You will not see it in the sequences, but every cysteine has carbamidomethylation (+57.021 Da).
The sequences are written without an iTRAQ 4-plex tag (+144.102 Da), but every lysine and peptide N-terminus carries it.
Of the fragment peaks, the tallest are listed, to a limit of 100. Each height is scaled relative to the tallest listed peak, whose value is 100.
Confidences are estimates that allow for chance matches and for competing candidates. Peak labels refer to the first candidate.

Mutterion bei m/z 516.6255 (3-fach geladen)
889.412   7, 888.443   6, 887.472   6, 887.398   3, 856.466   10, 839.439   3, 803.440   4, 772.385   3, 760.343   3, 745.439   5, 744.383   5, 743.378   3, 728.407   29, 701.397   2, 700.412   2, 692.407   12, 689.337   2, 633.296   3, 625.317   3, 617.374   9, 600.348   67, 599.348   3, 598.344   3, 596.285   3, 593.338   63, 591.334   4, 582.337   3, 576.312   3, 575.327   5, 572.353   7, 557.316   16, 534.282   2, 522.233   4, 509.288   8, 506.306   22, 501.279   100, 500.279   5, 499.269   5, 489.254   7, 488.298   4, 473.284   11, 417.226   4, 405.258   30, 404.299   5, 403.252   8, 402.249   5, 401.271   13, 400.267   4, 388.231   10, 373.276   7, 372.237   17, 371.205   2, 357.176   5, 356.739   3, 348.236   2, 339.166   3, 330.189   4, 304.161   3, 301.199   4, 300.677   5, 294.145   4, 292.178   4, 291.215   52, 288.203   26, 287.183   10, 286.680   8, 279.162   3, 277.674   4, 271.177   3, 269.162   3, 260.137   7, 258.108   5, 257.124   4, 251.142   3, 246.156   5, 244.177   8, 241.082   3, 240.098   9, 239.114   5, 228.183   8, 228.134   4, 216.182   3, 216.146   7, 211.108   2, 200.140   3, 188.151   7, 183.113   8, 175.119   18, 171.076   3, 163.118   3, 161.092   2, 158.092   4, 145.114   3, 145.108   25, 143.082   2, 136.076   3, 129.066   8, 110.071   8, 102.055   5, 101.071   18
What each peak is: y1 291.215, y2 405.258, y3 506.306, y4 593.338, y5 692.407, b1 244.177, b2 372.237, b3 501.279, b4 600.348, b5 728.407, b6 856.466, y2-NH3 388.231, y3-H2O 488.298, y4-H2O 575.327, y4-NH3 576.312, y6-NH3 803.440, b4-H2O 582.337, b6-NH3 839.439, a1 216.182, a3 473.284, a4 572.353, a5 700.412, internal VQ-CO 200.140, internal VQ 228.134, internal QE-H2O 240.098, internal QQ 257.124, internal QE 258.108, internal QEV-H2O 339.166, internal QEV 357.176, imm(Q) 101.071, imm(E) 102.055, cleaved tag 145.108
Peptide: VQEVQQVSTNK (prob. 0.99)
PTMs: only the fixed ones; Precursor error: -0.8 ppm; Cleavages seen: 10 of 10; Source protein: Fatty acid synthase (Fasn, P19096); Protein positions: 479-489; Species: Mus musculus; Measured neutral mass: 1546.855 Da

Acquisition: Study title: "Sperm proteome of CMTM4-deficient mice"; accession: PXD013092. Sampled organism(s): Mus musculus. Sample details: material: sperm; itraq mix: Cmtm4 knockout and wild type. The digest was prepared with trypsin. Instrument: Q Exactive.